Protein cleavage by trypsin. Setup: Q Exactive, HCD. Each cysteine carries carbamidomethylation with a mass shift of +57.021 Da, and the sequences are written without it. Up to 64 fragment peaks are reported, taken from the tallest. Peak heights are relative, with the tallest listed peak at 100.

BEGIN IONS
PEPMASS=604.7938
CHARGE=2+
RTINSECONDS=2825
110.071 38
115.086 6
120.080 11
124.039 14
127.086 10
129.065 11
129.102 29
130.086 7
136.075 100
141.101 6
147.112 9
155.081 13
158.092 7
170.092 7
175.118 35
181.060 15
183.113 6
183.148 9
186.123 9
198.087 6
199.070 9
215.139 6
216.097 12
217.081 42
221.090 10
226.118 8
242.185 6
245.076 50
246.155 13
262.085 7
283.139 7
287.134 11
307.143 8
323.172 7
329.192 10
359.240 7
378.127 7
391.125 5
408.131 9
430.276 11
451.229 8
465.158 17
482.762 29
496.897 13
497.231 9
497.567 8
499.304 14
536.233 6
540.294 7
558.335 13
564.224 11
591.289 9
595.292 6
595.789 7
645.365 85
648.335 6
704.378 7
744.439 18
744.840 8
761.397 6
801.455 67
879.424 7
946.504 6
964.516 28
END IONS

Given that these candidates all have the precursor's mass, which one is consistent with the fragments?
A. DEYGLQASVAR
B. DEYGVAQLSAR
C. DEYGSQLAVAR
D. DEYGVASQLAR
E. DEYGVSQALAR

DEYGVSQALAR, listed as E.

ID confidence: high, 99%
Peak identities: imm. Y at 136.075, y_1-NH3 at 158.092, y_1 at 175.118, int SQ-H2O at 198.087, int SQ at 216.097, a_2 at 217.081, int YG at 221.090, b_2 at 245.076, y_2 at 246.155, int SQA at 287.134, y_3 at 359.240, y_4 at 430.276, b_4 at 465.158, y_9 2+ at 482.762, a_5 at 536.233, y_5 at 558.335, b_5 at 564.224, parent-H2O 2+ at 595.789, y_6 at 645.365, y_7 at 744.439, y_8 at 801.455, y_9-H2O at 946.504, y_9 at 964.516